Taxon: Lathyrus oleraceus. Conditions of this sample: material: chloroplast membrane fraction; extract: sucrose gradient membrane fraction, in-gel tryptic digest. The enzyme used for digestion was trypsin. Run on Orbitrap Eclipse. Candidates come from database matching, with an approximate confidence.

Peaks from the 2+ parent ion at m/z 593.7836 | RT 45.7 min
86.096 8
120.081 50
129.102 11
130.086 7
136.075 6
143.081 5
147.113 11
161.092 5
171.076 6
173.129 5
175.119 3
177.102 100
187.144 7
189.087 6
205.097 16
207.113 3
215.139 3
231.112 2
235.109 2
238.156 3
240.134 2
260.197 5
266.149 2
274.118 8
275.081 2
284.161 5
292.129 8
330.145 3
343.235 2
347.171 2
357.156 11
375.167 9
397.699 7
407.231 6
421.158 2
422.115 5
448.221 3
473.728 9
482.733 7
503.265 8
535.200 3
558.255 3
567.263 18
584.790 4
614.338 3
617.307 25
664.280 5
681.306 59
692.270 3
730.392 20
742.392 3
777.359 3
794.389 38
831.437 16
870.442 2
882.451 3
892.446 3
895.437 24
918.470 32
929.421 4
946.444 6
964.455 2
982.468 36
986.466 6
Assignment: GFSTLNC[+57.0215]M[+15.9949]LK (prob. 0.99)
Formula: C50H83N13O16S2
Monoisotopic mass: 1185.5522 Da
Explained intensity: 86%
Cleavages seen: 8 of 9
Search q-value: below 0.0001
From protein: VDE lipocalin domain-containing protein (KIW84_071368, A0A9D4VIM2)
Observed mass: 1185.553 Da
Residues the ladder does not order: G1-F2
Annotated peaks: 86.096: imm(L/I), 120.081: imm(F), 129.102: y1-H2O, 130.086: y1-NH3, 147.113: y1, 161.092: ST-CO internal, 171.076: ST-H2O internal, 177.102: a2, 187.144: TL-CO internal, 189.087: ST internal, 205.097: b2, 207.113: FS-CO internal, 215.139: TL internal, 235.109: FS internal, 260.197: y2, 274.118: b3-H2O, 275.081: NC[+57.0215] internal, 292.129: b3, 343.235: y3-CH4SO, 375.167: b4-H2O, 397.699: y6²⁺, 407.231: y3, 421.158: C[+57.0215]M[+15.9949]L internal, 422.115: NC[+57.0215]M[+15.9949] internal, 448.221: y7²⁺, 482.733: y8-H2O²⁺, 503.265: y4-CH4SO, 535.200: LNC[+57.0215]M[+15.9949] internal, 567.263: y4, 617.307: y5-CH4SO, 664.280: y5-NH3, 681.306: y5, 730.392: y6-CH4SO, 777.359: y6-NH3, 794.389: y6, 831.437: y7-CH4SO, 895.437: y7, 918.470: y8-CH4SO, 964.455: y8-H2O, 982.468: y8